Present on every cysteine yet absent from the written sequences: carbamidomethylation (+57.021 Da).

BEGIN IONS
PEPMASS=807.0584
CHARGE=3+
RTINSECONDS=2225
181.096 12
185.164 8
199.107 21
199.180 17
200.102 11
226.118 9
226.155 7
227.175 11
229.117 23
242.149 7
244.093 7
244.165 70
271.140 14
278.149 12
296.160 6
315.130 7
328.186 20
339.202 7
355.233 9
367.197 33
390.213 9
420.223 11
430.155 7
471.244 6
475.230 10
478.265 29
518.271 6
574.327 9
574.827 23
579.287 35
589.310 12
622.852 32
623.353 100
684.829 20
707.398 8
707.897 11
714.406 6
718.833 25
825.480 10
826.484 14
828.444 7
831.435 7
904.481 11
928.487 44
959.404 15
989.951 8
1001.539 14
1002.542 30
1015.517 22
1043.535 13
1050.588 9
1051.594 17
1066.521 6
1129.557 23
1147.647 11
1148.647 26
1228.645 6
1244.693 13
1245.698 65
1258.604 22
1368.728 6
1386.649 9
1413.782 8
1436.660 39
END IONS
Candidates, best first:
- IDVLDAENLPSADSNGKSDPYAK, probability 0.90
PTMs: none
Elemental formula: C103H163N27O40
Intensity explained: 13%
Bond coverage: 6 of 22
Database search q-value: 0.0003
Observed mass: 2418.153 Da
Peak identities: y4 478.265, y10 1066.521, y14 1436.660, y14++ 718.833, y19++ 989.951, b2 229.117, b3 328.186
Probably mixed in: VLEEVSQNPELDIK, charge 2, m/z 806.92; its peaks: b4 471.244, y6 714.406, y7 828.444, y9 1043.535

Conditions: Origin (species): Thermochaetoides thermophila. Sample details: material: purified mitochondrial complex I. The protein sample was treated with trypsin for digestion. The instrument was Orbitrap Fusion Lumos, and the fragmentation method was HCD.